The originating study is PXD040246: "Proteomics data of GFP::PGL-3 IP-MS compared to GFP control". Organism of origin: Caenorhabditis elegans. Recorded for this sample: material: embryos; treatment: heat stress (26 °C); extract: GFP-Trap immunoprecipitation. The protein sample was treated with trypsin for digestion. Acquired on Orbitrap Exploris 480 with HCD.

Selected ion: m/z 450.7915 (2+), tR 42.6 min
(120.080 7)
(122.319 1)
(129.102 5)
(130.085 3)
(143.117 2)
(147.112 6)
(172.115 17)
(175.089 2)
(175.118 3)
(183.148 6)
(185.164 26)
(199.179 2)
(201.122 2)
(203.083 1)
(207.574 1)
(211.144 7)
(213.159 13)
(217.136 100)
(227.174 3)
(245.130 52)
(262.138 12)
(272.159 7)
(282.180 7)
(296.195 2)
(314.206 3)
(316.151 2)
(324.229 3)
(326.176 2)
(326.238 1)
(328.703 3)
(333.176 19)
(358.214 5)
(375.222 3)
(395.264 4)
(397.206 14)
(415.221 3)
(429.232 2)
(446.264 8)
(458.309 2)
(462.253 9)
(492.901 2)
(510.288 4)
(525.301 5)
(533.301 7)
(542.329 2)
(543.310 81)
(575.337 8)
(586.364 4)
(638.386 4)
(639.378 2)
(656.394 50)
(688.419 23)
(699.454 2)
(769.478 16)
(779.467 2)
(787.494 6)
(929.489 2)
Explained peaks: y1-H2O at 129.102, y1-NH3 at 130.085, y1 at 147.112, a2 at 185.164, b2 at 213.159, y2 at 262.138, int ILS-H2O at 296.195, int ILS at 314.206, int SLD at 316.151, y3 at 375.222, int LSLD at 429.232, y4 at 462.253, y5 at 575.337, y6 at 688.419, y7-H2O at 769.478, y7 at 787.494
Putative IDs:
1. IVILSLDK, 0.99
Molecular formula: C42H77N9O12 | Calculated mass: 899.5692 Da | Explained intensity: 24% | Bond coverage: 7 of 7 | Protein match: Kinetochore-associated protein rod-1 (rod-1, Q20849) | Position in protein: 107-114 | Species: Caenorhabditis elegans | Measured neutral mass: 899.568 Da | Residues the ladder does not order: none